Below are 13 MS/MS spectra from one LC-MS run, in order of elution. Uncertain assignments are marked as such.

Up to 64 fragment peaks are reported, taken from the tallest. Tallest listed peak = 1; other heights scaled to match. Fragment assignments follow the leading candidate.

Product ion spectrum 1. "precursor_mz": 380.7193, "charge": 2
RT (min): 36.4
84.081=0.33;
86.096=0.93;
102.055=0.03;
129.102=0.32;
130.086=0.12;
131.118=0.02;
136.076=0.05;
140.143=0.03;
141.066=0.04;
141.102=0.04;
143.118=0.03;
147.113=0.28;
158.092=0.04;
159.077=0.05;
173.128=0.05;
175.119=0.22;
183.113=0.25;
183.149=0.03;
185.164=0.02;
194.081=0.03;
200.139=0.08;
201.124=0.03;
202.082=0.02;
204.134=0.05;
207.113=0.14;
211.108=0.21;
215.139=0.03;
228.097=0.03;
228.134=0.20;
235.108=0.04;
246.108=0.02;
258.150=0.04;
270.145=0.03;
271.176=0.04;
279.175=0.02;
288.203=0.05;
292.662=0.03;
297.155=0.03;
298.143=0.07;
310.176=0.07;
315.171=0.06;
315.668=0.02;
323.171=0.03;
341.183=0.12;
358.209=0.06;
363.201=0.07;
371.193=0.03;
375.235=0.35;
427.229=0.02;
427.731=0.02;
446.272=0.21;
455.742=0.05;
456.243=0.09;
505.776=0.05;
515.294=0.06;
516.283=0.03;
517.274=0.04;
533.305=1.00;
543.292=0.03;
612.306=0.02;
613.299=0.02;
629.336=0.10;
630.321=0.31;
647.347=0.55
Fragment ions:
- 175.119: y1 +R
- 288.203: y2 +I
- 375.235: y3 +S
- 446.272: y4 +A
- 533.305: y5 +S
- 647.347: y6 +N
- 228.134: b2 +LN
- 158.092: y1-NH3
- 271.176: y2-NH3
- 358.209: y3-NH3
- 515.294: y5-H2O
- 516.283: y5-NH3
- 258.150: y5-H2O++
- 629.336: y6-H2O
- 630.321: y6-NH3
- 315.668: y6-NH3++
- 211.108: b2-NH3
- 297.155: b3-H2O
- 298.143: b3-NH3
- 200.139: a2
- 141.066: SA-H2O internal
- 159.077: SA internal
- 173.128: SI-CO internal
- 183.113: SI-H2O internal
- 201.124: SI internal
- 202.082: NS internal
- 228.097: SAS-H2O internal
- 246.108: SAS internal
- 86.096: L/I immonium
Suggested sequence: LNSASIR - 90%
Backbone bonds with an ion: 6 of 6
Stretches of unproven order: none

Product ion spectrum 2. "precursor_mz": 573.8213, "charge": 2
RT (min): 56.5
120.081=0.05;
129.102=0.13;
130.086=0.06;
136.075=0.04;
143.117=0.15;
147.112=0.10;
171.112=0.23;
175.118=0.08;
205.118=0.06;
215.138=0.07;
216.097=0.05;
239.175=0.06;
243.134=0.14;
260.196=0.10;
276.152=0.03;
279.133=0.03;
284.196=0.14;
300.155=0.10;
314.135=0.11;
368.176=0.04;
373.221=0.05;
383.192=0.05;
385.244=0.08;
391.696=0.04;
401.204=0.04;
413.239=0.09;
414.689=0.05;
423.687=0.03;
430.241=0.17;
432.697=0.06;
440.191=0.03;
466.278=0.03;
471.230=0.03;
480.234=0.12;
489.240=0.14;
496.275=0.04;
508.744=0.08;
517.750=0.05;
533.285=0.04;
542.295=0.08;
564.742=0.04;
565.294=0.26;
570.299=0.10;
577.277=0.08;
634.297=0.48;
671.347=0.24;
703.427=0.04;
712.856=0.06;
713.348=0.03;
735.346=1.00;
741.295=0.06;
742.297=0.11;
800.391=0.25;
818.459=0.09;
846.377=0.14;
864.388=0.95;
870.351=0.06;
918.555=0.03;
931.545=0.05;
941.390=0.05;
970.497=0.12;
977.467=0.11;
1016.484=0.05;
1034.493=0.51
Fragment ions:
- 147.112: y1 +K
- 703.427: y6
- 818.459: y7 +D
- 931.545: y8 +I
- 466.278: y8++
- 216.097: b2 +NT
- 129.102: y1-H2O
- 130.086: y1-NH3
Suggested sequence: NTIDLKDTVK - 55%
Probable co-eluting peptide: IGIETGM(+15.99)GPTR, 2+, precursor 574.29. Ions: b2 171.112, y1 175.118, b3 284.196, y3 373.221, b4 413.239, y4 430.241, y5 577.277, y6 634.297, y7 735.346, y8 864.388, y9 977.467, y10 1034.493

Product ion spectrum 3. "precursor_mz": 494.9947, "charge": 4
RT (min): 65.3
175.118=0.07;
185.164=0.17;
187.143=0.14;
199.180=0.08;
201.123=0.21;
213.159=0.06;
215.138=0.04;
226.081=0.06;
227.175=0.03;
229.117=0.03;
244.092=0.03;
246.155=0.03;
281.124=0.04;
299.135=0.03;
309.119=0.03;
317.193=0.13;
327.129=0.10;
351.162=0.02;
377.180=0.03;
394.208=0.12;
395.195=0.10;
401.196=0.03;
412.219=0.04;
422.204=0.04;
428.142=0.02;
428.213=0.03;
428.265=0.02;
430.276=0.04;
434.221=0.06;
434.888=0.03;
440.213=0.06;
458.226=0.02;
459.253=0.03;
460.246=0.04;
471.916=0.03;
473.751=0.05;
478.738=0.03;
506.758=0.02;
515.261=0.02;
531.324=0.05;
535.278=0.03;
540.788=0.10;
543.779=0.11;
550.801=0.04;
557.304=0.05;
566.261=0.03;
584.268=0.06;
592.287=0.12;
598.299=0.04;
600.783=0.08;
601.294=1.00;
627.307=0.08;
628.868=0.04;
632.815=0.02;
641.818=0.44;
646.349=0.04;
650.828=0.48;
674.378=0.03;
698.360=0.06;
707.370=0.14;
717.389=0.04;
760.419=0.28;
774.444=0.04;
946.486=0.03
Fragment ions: none
Suggested sequence: no confident match

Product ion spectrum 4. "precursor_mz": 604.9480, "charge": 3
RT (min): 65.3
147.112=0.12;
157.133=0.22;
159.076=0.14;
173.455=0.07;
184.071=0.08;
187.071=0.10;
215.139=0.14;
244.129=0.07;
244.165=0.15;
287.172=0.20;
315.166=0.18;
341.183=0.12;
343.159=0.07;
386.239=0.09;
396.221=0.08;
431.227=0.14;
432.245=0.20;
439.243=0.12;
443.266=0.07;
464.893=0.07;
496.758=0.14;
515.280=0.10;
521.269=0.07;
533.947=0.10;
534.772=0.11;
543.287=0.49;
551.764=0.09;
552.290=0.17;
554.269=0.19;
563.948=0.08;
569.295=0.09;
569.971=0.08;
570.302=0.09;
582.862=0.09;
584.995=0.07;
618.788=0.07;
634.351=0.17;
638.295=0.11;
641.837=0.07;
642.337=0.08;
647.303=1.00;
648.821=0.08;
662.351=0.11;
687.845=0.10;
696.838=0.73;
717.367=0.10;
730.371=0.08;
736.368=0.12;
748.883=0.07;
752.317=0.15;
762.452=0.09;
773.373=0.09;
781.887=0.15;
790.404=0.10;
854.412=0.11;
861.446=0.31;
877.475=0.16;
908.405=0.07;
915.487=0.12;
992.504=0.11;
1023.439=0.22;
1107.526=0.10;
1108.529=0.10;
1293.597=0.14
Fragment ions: none
Suggested sequence: none found

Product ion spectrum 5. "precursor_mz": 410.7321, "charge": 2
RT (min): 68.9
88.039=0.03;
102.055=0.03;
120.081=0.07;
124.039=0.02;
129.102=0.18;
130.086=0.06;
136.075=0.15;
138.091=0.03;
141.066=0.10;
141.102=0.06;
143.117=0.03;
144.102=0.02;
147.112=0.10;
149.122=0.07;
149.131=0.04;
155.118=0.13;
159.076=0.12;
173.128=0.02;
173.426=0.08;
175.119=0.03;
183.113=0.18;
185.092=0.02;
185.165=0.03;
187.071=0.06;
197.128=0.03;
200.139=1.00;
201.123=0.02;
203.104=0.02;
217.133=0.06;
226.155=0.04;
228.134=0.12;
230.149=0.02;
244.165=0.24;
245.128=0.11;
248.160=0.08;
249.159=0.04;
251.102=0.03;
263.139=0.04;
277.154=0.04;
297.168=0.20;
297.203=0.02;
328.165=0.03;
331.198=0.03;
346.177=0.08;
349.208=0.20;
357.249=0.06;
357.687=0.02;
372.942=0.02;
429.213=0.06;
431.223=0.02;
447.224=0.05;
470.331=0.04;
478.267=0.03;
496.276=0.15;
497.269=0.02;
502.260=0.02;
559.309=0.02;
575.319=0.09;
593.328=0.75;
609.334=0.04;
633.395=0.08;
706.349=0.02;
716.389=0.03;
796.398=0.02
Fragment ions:
- 147.112: y1 +K
- 248.160: y2 +T
- 349.208: y3 +T
- 496.276: y4 +F
- 593.328: y5 +P
- 297.168: y5++
- 228.134: b2 +NL
- 129.102: y1-H2O
- 130.086: y1-NH3
- 230.149: y2-H2O
- 331.198: y3-H2O
- 478.267: y4-H2O
- 575.319: y5-H2O
- 200.139: a2
- 185.092: TT-H2O internal
- 203.104: TT internal
- 217.133: PF-CO internal
- 245.128: PF internal
- 328.165: PFT-H2O internal
- 346.177: PFT internal
- 447.224: PFTT internal
- 120.081: F immonium
Suggested sequence: NLPFTTK - 90%
Backbone bonds with an ion: 5 of 6
Source protein: Phenylacetate-coenzyme A ligase (CLOSTASPAR_05073, C0D726)
Residues: 68-74
Protein's organism: [Clostridium] asparagiforme
Stretches of unproven order: N1-L2

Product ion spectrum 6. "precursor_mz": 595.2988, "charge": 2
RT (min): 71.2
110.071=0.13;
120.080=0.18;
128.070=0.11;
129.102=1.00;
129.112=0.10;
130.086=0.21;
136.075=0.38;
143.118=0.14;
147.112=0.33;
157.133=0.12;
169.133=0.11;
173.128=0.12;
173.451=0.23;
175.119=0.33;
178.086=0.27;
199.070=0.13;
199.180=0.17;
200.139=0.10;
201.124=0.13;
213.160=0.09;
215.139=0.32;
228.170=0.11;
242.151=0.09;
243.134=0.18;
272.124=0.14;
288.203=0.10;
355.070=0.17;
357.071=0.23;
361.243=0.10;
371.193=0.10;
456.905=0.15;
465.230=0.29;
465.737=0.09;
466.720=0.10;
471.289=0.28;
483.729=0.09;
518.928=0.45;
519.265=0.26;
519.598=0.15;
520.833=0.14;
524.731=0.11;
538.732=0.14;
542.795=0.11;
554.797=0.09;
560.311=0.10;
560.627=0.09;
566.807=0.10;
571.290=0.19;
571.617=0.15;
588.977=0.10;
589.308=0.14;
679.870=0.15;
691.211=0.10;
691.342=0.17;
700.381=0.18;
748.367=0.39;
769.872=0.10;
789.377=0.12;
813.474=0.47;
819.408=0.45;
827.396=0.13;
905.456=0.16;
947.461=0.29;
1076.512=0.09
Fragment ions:
- 175.119: y1 +R
- 288.203: y2 +I
- 691.342: y5 +C[+58.0055]EI
- 748.367: y6 +G
- 819.408: y7 +A
- 947.461: y8 +Q
- 1076.512: y9 +E
- 243.134: b2 +LE
- 371.193: b3 +Q
- 465.230: y8-H2O++
- 215.139: a2
- 129.112: R immonium
Suggested sequence: LEQAGC[+58.0055]EIIR - 90%
Source protein: 4-hydroxy-3-methylbut-2-en-1-yl diphosphate synthase (flavodoxin) (ispG, C0D0E8)
Residues: 45-54
Protein's organism: [Clostridium] asparagiforme

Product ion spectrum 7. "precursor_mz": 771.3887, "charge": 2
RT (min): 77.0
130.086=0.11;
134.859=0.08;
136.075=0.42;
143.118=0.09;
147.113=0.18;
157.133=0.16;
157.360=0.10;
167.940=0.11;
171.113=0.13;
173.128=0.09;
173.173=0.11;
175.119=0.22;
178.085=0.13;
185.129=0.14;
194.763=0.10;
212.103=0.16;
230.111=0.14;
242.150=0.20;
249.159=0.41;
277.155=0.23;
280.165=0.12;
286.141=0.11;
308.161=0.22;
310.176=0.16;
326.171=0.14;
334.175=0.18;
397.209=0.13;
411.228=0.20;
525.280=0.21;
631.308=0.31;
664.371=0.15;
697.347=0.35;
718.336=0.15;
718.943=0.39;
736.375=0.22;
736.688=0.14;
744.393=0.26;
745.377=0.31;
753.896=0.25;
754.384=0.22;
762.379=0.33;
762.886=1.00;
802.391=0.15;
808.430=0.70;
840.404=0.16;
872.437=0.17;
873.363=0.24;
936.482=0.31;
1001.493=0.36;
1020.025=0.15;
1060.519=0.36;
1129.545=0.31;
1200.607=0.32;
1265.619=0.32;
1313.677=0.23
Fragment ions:
- 175.119: y1 +R
- 664.371: y5
- 808.430: y7 +GS
- 936.482: y8 +Q
- 1265.619: y12
- 277.155: b2 +IY
- 249.159: a2
- 762.379: p-H2O++
- 762.886: p-NH3++
- 136.075: Y immonium
Suggested sequence: IYSGNAQGSFTLQR - 75%

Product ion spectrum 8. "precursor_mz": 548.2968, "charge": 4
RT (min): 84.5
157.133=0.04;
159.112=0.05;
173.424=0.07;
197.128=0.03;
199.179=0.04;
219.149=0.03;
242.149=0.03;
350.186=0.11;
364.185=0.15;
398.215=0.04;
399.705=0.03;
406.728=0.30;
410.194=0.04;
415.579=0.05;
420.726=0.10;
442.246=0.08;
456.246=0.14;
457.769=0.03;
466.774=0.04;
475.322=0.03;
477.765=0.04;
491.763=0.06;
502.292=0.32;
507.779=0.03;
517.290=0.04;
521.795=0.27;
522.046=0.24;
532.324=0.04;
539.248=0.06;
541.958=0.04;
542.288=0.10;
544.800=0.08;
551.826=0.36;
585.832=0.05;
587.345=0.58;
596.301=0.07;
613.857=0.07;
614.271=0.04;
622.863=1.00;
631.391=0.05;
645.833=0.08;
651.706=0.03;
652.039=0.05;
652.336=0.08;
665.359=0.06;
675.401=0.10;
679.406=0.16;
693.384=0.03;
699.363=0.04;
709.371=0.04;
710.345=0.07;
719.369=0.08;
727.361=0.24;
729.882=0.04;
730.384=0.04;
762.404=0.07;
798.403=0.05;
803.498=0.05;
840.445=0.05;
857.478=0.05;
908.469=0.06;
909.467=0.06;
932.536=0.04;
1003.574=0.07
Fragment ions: none
Suggested sequence: unknown

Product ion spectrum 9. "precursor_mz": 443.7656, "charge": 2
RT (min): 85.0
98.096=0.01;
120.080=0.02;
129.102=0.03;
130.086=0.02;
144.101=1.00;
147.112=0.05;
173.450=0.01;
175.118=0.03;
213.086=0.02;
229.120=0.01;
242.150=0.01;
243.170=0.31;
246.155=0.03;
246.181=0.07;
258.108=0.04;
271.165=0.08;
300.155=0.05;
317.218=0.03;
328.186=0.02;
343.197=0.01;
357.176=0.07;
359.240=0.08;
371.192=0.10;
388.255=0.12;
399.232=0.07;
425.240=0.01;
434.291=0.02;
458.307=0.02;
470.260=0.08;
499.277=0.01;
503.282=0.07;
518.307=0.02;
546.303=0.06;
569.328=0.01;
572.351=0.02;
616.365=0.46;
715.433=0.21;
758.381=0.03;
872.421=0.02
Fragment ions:
- 147.112: y1 +K
- 246.181: y2 +V
- 317.218: y3 +A
- 388.255: y4 +A
- 503.282: y5 +D
- 499.277: b4
- 129.102: y1-H2O
- 130.086: y1-NH3
Suggested sequence: ARRDAAVK - 90%
Backbone bonds with an ion: 5 of 7
Source protein: SDR family oxidoreductase (WMQ36_30320, A0ABV1DFY3)
Residues: 209-216
Protein's organism: Enterocloster hominis
Stretches of unproven order: A1-R3

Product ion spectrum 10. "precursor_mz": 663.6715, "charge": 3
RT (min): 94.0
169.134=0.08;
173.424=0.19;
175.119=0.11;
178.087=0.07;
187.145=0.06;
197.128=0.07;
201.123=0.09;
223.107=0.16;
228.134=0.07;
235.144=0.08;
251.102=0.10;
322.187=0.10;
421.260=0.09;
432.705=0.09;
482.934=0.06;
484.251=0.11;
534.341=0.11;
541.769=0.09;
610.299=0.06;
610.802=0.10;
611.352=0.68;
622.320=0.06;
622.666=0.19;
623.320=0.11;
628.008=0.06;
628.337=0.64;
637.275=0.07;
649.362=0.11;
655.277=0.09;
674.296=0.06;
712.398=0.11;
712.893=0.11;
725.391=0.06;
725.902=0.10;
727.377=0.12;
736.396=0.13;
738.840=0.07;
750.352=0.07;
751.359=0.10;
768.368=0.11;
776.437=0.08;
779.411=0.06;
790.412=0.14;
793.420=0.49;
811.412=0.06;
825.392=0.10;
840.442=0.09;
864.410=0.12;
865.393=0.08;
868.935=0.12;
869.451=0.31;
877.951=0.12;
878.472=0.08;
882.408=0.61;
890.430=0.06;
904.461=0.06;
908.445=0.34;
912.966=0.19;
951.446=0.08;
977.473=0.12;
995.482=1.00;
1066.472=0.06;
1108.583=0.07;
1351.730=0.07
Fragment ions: none
Suggested sequence: not identified

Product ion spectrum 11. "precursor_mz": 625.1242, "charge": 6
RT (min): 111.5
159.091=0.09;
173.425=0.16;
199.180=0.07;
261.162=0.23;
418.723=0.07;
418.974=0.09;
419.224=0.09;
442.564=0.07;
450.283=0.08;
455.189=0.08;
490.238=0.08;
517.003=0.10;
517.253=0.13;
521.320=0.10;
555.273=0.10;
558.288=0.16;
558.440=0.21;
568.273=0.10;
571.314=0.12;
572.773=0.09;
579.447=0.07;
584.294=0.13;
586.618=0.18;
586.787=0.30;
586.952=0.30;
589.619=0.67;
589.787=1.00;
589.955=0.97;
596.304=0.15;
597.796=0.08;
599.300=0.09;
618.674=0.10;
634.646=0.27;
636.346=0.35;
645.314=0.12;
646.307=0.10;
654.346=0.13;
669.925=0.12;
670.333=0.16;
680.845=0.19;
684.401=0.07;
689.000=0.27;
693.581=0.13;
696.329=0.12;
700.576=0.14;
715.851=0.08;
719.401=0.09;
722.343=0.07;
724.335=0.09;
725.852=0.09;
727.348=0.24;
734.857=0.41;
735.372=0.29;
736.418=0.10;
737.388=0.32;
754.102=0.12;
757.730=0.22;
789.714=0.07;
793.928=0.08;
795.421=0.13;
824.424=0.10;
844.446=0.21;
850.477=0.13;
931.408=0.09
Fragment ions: none
Suggested sequence: no peptide assigned

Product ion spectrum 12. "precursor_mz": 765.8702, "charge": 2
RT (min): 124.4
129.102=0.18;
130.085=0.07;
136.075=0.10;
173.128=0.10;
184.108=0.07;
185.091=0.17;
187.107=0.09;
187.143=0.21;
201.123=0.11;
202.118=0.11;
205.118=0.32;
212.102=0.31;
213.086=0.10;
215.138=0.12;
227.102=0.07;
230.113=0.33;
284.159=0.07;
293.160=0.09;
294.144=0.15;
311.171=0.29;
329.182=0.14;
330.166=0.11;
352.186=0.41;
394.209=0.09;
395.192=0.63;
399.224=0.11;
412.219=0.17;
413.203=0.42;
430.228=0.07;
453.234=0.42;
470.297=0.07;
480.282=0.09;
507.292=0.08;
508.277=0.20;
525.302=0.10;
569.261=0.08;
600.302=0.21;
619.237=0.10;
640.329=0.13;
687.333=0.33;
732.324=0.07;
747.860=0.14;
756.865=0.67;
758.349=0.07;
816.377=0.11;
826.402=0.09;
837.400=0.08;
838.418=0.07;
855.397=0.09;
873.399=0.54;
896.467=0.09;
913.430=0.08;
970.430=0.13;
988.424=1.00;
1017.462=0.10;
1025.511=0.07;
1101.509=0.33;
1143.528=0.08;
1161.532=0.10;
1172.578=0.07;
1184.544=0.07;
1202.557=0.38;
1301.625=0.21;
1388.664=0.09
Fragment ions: none
Suggested sequence: no confident match
Some peaks fit a peptide that may have been co-isolated: VKEIPELNDEFAGEVSEFETLDEYKK, 4+, precursor 765.37. Ions: b4 470.297, y7 896.467, y8 1025.511, y9 1172.578, y10 1301.625, y11 1388.664

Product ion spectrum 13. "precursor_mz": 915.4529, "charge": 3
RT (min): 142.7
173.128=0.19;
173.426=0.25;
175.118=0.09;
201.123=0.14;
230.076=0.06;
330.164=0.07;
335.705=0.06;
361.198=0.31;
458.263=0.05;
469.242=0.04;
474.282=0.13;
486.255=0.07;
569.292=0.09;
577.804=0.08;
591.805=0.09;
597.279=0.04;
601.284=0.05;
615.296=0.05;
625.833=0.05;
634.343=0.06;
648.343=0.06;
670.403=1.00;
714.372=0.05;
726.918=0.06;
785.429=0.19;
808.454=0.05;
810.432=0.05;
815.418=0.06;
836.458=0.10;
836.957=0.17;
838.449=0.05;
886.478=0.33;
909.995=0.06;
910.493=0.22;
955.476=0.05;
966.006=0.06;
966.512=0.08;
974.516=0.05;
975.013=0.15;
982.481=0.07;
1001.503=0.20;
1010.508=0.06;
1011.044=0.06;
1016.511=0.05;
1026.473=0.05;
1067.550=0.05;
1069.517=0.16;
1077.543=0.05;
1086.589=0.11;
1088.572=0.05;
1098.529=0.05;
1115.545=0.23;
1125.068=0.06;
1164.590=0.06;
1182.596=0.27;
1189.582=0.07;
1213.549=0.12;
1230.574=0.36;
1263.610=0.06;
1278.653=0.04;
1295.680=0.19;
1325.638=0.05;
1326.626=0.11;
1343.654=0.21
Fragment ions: none
Suggested sequence: unassigned

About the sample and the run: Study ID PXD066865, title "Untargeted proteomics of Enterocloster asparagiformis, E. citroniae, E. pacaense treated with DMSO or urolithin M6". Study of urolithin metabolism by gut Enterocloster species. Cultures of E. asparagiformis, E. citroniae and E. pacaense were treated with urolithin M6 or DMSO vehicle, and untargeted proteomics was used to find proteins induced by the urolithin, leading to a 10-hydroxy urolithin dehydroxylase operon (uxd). The digestion used trypsin. Acquired on Orbitrap Fusion.